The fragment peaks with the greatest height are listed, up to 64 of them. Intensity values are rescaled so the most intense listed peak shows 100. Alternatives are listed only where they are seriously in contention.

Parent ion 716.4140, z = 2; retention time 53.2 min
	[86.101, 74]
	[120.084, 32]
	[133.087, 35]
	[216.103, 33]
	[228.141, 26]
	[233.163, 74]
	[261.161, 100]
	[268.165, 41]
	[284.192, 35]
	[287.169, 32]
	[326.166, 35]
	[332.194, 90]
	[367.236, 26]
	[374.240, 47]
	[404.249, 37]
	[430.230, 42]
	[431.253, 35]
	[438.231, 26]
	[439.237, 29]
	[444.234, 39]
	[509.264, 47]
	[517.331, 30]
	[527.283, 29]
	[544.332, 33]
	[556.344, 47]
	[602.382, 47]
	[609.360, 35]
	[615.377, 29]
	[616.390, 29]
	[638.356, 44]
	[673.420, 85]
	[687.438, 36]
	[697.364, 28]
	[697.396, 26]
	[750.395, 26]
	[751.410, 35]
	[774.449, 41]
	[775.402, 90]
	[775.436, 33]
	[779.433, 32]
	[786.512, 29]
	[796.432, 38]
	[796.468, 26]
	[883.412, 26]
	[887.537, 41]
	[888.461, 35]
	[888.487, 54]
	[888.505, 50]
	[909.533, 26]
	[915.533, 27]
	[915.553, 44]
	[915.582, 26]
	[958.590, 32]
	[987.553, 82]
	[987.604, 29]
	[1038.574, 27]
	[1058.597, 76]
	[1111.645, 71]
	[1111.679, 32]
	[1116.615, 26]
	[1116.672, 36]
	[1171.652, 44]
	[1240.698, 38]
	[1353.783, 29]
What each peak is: 233.163 = a2, 261.161 = b2, 284.192 = LAV internal, 332.194 = y3, 374.240 = b3, 431.253 = y4, 544.332 = y5, 615.377 = y6, 775.402 = y7, 888.505 = b8, 987.553 = y9, 1058.597 = y10
Top candidate: LFLAVLC[+57.0215]ALVGQK (confidence 99%)
Formula: C67H114N16O16S
Theoretical neutral mass: 1430.8319 Da
Bonds covered: 8 of 12
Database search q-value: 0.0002
Observed mass: 1430.813 Da
Order not fixed by the main ion series: L1-F2, V5-L6, G11-K13

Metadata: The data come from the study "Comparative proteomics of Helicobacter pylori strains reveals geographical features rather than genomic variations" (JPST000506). Conditions of this sample: organism: Helicobacter pylori. The sample was digested using trypsin.